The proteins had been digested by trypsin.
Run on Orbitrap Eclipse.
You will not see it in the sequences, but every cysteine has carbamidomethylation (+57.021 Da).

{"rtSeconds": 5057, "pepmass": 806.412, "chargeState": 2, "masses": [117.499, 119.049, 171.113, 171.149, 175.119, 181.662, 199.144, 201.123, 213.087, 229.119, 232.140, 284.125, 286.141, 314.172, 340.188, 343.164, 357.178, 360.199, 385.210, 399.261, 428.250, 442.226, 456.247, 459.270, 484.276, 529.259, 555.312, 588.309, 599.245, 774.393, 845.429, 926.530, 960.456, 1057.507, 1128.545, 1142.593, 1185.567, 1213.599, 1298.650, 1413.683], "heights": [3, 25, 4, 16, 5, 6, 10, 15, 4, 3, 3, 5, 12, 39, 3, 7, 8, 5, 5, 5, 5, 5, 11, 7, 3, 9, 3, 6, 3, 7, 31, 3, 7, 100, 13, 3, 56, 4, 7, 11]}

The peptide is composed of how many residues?
A total of 15 residues.

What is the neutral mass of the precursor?
The value is 1610.809 Da, the product of (m/z − 1.00728) and 2.

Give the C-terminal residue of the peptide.
Arginine (R).

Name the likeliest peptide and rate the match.
- VVDIGAPDAWEVQGR: firm

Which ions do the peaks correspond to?
171.113 -> internal-IG; 171.149 -> a2; 175.119 -> y1; 199.144 -> b2; 201.123 -> internal-DI-CO; 213.087 -> internal-PD; 229.119 -> internal-DI; 232.140 -> y2; 284.125 -> internal-APD; 286.141 -> internal-DIG; 314.172 -> b3; 357.178 -> internal-EVQ; 360.199 -> y3; 385.210 -> internal-VDIG; 459.270 -> y4; 484.276 -> b5; 529.259 -> y9++; 555.312 -> b6; 588.309 -> y5; 599.245 -> internal-PDAWE; 774.393 -> y6; 845.429 -> y7; 960.456 -> y8; 1057.507 -> y9; 1128.545 -> y10; 1185.567 -> y11; 1298.650 -> y12; 1413.683 -> y13

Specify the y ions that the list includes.
y1, y2, y3, y4, y5, y6, y7, y8, y9, y10, y11, y12 and y13.

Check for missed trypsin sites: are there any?
Missed sites: 0.

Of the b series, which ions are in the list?
b2, b3, b5 and b6.